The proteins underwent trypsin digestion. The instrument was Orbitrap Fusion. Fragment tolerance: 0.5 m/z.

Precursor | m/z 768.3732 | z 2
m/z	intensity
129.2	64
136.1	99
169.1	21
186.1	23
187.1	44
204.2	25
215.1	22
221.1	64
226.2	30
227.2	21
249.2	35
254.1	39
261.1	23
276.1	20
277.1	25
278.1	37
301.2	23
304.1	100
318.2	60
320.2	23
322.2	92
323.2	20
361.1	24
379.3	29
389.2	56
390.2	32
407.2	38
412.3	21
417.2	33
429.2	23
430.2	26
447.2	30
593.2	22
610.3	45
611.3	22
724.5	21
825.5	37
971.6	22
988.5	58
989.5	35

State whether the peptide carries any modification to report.
No modification to report.

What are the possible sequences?
YGTLIYTNYENGK (almost certain)

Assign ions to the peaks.
m/z 204.2: y2
m/z 318.2: y3
m/z 447.2: y4
m/z 610.3: y5
m/z 724.5: y6
m/z 825.5: y7
m/z 988.5: y8
m/z 221.1: b2
m/z 322.2: b3
m/z 129.2: y1-H2O
m/z 186.1: y2-H2O
m/z 187.1: y2-NH3
m/z 301.2: y3-NH3
m/z 429.2: y4-H2O
m/z 430.2: y4-NH3
m/z 304.1: b3-H2O
m/z 417.2: b4-H2O
m/z 611.3: y5 iso1
m/z 989.5: y8 iso1

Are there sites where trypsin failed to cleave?
No missed sites.

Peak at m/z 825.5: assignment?
m/z 825.5: y7, the last 7 residues (TNYENGK), charge 1+.